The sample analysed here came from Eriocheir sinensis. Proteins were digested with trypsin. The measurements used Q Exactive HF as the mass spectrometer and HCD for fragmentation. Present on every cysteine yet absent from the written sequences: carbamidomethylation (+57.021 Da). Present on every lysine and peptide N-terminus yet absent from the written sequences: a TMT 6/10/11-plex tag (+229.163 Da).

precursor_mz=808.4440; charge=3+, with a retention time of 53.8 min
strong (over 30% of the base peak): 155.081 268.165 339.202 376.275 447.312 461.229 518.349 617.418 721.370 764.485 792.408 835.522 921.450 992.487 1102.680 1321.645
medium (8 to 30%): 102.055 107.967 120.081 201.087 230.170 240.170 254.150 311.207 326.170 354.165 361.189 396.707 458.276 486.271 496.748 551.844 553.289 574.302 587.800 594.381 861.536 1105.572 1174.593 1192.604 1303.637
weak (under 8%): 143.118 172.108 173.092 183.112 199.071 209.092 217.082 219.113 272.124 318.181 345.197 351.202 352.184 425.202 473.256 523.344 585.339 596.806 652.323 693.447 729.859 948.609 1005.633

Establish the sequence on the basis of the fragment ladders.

The precursor is at m/z 808.4440, its charge is 3+, and its neutral mass is 2422.310 Da.

Stepping through the y ions from the C-terminus, beginning from water plus a proton (19.018):
y1 376.275: +357.257 = K(+229.16)
y2 447.312: +71.037 = A
y3 518.349: +71.037 = A
y4 617.418: +99.069 = V
y5 764.485: +147.067 = F
y6 835.522: +71.037 = A
y7 948.609: +113.087 = L/I
y8 1005.633: +57.024 = G
y9 1102.680: +97.047 = P
MH+ minus the last y ion: 1320.64 = unidentified residues

Series: b; read from: N-terminus; start: a proton (1.007):
b1 345.197: +344.190 = D with the terminal +229.16
b2 473.256: +128.059 = Q
b3 574.302: +101.046 = T
b4 721.370: +147.068 = F
b5 792.408: +71.038 = A
b6 921.450: +129.042 = E
b7 992.487: +71.037 = A
b8 1105.572: +113.085 = L/I
b9 1192.604: +87.032 = S
b10 1321.645: +129.041 = E

It matches DQTFAEALSEPGLAFVAAK, which is 2422.315 Da by calculation. Telling L from I takes more than these masses.

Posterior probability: 99%
Assignments:
Imm-E: 102.055
Imm-F: 120.081
int(PG): 155.081
int(AE-CO): 173.092
int(SE-H2O): 199.071
int(AE): 201.087
int(SE): 217.082
int(FA): 219.113
cleaved tag: 230.170
int(PGL): 268.165
int(AEA): 272.124
int(AFV): 318.181
int(PGLA): 339.202
b1: 345.197
y1: 376.275
y2: 447.312
b2: 473.256
int(PGLAF): 486.271
y3: 518.349
y9^2: 551.844
b3: 574.302
int(PGLAFV): 585.339
y4: 617.418
b4: 721.370
y5: 764.485
b5: 792.408
y6: 835.522
b6: 921.450
y7: 948.609
b7: 992.487
y8: 1005.633
y9: 1102.680
b8: 1105.572
b9-H2O: 1174.593
b9: 1192.604
b10-H2O: 1303.637
b10: 1321.645